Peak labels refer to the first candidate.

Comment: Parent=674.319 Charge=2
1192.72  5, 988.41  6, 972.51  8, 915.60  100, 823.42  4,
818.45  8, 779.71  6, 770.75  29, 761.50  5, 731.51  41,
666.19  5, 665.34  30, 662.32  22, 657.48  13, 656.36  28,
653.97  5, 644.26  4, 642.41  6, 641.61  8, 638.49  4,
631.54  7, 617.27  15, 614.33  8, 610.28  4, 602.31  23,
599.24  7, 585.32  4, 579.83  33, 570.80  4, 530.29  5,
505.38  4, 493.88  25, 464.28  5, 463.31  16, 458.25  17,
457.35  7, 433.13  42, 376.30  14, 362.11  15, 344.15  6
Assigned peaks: y1 +K[TMT6plex] at 376.30, y2 +E at 505.38, y4 +PE at 731.51, y5 +S at 818.45, y6 +P at 915.60, y6 2+ at 458.25, y7 2+ +A at 493.88, y9 2+ +GD at 579.83, b3 +[Acetyl]-M[Oxidation]GD at 362.11, b4 +A at 433.13, b5 +P at 530.29, b6 +S at 617.27, b9 +PEE at 972.51, y9-H2O 2+ at 570.80, b3-H2O at 344.15, b6-H2O at 599.24, parent-H2O 2+ at 665.34
Proposed peptide: [Acetyl]-M[Oxidation]GDAPSPEEK[TMT6plex]
Match confidence: very high
Modified residues: acetylation on the N-terminus, oxidation on M1 and a TMT 6/10/11-plex tag on K10
Calculated monoisotopic mass: 1346.6227 Da
Explained intensity: 63%
Bond coverage: 7 of 9
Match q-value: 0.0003
Protein's organism: Homo sapiens
Measured neutral mass: 1346.623 Da

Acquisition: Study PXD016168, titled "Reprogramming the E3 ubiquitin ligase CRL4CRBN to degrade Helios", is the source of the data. The sample under study is from Homo sapiens. Recorded for this sample: run type: fraction series; strain: Jurkat; material: cells; health: T-cell acute lymphoblastic leukemia cell line; time: 4 hours; tmt channels: vehicle (DMSO) x3, ALV1 1 µM, ALV2 1 µM; fraction: 13. The enzyme used for digestion was trypsin. Recorded with CID fragmentation (instrument: Orbitrap Fusion Lumos). Expect fragment mass errors of up to 0.5 m/z.